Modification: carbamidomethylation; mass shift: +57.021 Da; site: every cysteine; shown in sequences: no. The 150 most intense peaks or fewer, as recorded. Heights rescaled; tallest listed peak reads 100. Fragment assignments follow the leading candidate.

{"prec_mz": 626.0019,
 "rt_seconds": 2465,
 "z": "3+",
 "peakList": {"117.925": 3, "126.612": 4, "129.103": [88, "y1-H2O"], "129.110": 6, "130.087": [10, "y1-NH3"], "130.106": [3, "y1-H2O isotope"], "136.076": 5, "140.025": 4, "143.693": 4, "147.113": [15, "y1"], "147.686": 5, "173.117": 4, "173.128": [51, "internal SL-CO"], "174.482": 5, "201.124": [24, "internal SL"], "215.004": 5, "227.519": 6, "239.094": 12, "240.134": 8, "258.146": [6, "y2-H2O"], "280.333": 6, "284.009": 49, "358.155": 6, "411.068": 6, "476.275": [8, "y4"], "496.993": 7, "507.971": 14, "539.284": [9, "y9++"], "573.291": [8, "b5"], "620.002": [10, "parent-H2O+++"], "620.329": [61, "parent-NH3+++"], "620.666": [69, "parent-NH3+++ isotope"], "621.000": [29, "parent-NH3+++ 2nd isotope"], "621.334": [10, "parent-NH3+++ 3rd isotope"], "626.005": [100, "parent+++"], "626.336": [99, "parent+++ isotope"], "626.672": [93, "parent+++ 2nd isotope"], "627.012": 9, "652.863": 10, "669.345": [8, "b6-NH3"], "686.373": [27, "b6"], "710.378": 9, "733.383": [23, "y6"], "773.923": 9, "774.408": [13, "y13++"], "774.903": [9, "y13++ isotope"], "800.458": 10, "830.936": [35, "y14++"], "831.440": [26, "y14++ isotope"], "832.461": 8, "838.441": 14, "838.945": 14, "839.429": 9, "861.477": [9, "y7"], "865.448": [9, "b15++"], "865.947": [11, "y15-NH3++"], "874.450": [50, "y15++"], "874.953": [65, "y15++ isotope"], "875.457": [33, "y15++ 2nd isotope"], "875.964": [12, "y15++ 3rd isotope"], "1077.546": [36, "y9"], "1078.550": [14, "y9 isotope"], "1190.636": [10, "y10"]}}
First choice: KSLEDLLSEKQESLEK (confident)
Chemical formula: C80H138N20O31
Calculated mass: 1874.9837 Da
Precursor error: +0.1 ppm
Share of listed intensity explained: 81%
Bond coverage: 10 of 15
Protein: Microtubule-associated tumor suppressor 1 (MTUS1, Q9ULD2)
Protein positions: 1082-1097
Organism: Homo sapiens
Measured neutral mass: 1874.984 Da

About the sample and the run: Sample from Homo sapiens. Enzymatic digestion was performed using trypsin. Fragmentation type: HCD.